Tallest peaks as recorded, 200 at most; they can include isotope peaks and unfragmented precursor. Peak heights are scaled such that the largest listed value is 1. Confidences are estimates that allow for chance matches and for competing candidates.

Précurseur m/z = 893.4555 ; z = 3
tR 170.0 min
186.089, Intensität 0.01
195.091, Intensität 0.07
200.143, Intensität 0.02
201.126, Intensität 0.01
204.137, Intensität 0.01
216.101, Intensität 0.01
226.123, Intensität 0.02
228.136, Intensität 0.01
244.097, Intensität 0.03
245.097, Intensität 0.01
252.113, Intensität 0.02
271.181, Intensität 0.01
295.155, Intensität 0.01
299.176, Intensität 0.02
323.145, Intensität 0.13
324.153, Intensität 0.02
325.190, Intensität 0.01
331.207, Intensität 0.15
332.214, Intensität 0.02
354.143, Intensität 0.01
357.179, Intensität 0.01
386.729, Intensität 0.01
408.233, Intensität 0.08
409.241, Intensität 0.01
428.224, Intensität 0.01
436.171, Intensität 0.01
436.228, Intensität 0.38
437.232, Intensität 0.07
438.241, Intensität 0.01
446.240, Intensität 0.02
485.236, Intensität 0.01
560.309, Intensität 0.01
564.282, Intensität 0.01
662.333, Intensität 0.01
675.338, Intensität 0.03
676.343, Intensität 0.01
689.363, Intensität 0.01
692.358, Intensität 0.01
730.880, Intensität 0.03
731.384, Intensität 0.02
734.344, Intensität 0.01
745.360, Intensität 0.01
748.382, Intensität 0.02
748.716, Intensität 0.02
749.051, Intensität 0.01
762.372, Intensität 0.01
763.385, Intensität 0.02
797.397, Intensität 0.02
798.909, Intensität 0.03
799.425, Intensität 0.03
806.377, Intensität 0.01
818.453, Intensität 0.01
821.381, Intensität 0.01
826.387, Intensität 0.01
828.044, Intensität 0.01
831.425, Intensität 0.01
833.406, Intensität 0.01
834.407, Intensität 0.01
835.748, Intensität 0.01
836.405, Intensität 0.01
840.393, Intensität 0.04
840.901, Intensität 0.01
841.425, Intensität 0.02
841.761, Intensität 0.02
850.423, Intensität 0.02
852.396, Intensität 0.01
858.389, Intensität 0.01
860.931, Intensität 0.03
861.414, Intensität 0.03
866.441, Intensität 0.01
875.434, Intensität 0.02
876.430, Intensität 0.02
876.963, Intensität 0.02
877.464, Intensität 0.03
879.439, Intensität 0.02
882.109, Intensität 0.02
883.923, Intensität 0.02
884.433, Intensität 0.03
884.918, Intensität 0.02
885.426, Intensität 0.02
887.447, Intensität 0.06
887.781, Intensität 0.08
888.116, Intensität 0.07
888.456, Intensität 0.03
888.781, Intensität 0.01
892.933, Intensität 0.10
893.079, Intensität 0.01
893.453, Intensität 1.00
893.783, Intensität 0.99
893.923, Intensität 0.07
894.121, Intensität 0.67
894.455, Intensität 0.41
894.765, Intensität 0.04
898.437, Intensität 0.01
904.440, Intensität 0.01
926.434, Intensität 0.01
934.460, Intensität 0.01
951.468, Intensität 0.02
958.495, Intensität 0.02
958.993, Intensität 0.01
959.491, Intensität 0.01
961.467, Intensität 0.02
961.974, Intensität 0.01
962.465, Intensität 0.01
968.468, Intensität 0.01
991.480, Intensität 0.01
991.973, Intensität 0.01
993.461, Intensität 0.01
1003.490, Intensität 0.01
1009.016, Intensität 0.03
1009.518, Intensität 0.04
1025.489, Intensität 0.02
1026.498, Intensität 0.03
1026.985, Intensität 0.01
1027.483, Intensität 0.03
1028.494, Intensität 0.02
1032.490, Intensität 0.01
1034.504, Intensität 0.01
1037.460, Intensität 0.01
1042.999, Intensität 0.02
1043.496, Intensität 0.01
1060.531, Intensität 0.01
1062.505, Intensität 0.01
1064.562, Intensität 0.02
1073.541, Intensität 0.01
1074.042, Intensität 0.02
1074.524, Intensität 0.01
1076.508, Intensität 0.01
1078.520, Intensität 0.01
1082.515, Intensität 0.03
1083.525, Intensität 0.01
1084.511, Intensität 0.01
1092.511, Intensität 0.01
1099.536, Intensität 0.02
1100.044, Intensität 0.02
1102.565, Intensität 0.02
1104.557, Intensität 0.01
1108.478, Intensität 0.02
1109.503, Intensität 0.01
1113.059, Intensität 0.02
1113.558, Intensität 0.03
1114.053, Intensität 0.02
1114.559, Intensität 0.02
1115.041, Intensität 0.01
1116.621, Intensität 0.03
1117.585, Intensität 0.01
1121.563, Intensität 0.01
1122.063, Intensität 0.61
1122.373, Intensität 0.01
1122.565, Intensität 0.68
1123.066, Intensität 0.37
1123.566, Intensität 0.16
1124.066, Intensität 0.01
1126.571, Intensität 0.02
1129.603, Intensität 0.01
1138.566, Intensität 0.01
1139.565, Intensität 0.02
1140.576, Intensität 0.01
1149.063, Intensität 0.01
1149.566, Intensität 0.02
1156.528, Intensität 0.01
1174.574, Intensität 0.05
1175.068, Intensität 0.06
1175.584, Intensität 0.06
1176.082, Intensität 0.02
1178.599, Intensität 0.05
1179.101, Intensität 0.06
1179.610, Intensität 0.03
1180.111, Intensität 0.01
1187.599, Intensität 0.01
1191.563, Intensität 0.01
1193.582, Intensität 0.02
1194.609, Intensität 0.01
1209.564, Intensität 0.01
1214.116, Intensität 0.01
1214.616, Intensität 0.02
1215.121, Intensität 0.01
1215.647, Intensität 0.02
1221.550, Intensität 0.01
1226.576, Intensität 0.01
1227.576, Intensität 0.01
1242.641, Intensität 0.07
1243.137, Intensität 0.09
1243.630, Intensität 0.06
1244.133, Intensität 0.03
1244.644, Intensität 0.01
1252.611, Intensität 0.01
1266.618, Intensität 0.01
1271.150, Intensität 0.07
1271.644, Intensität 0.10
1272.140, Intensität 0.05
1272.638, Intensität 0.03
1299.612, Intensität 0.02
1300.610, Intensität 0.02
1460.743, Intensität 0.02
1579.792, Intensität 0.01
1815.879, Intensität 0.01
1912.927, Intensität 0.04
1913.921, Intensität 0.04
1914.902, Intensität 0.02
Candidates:
- HGGAIPETYGVPVEEIQEGIRN[Deamidated]GVR | 98%
Modifications: deamidation on N22
Error: -0.5 ppm
Bonds covered: 14 of 24
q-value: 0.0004
Neutral mass: 2677.345 Da
Matched peaks: 195.091 is b2 | 252.113 is b3 | 323.145 is b4 | 331.207 is y3 | 332.214 is y3 M+1 | 386.729 is y7^2 | 408.233 is a5 | 428.224 is y4-H2O | 436.228 is b5 | 437.232 is b5 M+1 | 446.240 is y4 | 662.333 is b7 | 692.358 is y12-NH3^2 | 745.360 is b8-H2O | 763.385 is b8 | 798.909 is y14^2 | 876.963 is y16^2 | 877.464 is y16^2 M+1 | 887.447 is parent-H2O^3 | 887.781 is parent-H2O^3 M+1 | 888.116 is parent-H2O^3 M+2 | 888.456 is parent-H2O^3 M+3 | 893.453 is parent^3 | 893.783 is parent^3 M+1 | 894.121 is parent^3 M+2 | 894.455 is parent^3 M+3 | 898.437 is a9 | 926.434 is b9 | 958.495 is y17^2 | 958.993 is y17^2 M+1 | 959.491 is y17^2 M+2 | 1009.016 is y18^2 | 1009.518 is y18^2 M+1 | 1073.541 is y19^2 | 1082.515 is b11 | 1083.525 is b11 M+1 | 1113.059 is y20-H2O^2 | 1113.558 is y20-NH3^2 | 1114.053 is y20-NH3^2 M+1 | 1114.559 is y20-NH3^2 M+2 | 1122.063 is y20^2 | 1122.565 is y20^2 M+1 | 1123.066 is y20^2 M+2 | 1123.566 is y20^2 M+3 | 1174.574 is b22^2 | 1175.068 is b22^2 M+1 | 1178.599 is y21^2 | 1179.101 is y21^2 M+1 | 1179.610 is y21^2 M+2 | 1180.111 is y21^2 M+3 | 1214.116 is y22^2 | 1214.616 is y22^2 M+1 | 1215.121 is y22^2 M+2 | 1242.641 is y23^2 | 1243.137 is y23^2 M+1 | 1243.630 is y23^2 M+2 | 1244.133 is y23^2 M+3 | 1252.611 is b24^2 | 1271.150 is y24^2 | 1271.644 is y24^2 M+1 | 1272.140 is y24^2 M+2 | 1272.638 is y24^2 M+3 | 1579.792 is y14-NH3

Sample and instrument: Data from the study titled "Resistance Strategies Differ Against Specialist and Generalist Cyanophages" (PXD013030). Conditions of this sample: organism: Synechococcus; treatment: cyanophage infection. The proteins were cleaved with trypsin. Fragmentation by HCD; spectra measured on Q Exactive.